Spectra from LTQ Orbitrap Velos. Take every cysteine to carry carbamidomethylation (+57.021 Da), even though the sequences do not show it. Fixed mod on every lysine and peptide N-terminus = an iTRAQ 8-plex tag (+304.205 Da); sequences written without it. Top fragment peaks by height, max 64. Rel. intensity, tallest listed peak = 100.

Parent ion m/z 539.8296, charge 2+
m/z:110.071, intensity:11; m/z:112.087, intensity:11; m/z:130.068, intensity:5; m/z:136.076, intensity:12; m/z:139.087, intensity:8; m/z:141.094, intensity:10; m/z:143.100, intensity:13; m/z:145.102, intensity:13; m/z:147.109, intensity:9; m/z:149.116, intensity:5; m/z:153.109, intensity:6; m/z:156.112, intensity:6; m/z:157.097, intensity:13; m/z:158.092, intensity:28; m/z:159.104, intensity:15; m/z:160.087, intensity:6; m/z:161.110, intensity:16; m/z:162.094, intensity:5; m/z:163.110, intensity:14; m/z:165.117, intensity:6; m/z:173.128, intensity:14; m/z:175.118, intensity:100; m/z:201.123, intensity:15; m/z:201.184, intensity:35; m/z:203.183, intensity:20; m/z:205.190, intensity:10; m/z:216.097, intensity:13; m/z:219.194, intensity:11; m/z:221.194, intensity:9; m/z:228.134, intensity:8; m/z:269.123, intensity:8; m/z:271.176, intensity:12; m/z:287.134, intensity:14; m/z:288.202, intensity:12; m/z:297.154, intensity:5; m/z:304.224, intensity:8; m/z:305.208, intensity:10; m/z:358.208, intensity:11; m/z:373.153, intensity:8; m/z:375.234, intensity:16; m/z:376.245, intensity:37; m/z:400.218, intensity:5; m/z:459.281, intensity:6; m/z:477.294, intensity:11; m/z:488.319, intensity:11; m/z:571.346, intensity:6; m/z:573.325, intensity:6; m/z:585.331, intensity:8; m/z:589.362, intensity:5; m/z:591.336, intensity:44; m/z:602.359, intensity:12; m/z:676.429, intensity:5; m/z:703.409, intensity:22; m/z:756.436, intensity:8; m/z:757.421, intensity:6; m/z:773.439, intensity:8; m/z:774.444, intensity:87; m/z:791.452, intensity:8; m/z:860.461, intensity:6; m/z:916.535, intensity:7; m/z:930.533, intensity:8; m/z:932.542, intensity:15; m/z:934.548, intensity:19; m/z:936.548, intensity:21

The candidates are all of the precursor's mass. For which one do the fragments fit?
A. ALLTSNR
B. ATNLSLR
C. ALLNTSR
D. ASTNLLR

ATNLSLR, option B.

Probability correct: 0.99
Peaks accounted for: 112.087 is immonium R-17 | 158.092 is y1-17 | 173.128 is int. LS-28 | 175.118 is y1 | 201.123 is int. LS | 216.097 is int. TN | 228.134 is int. NL | 271.176 is y2-17 | 288.202 is y2 | 305.208 is intact tag | 358.208 is y3-17 | 375.234 is y3 | 376.245 is b1 | 459.281 is b2-18 | 477.294 is b2 | 488.319 is y4 | 573.325 is b3-18 | 585.331 is y5-17 | 591.336 is b3 | 602.359 is y5 | 703.409 is y6 | 773.439 is b5-18 | 791.452 is b5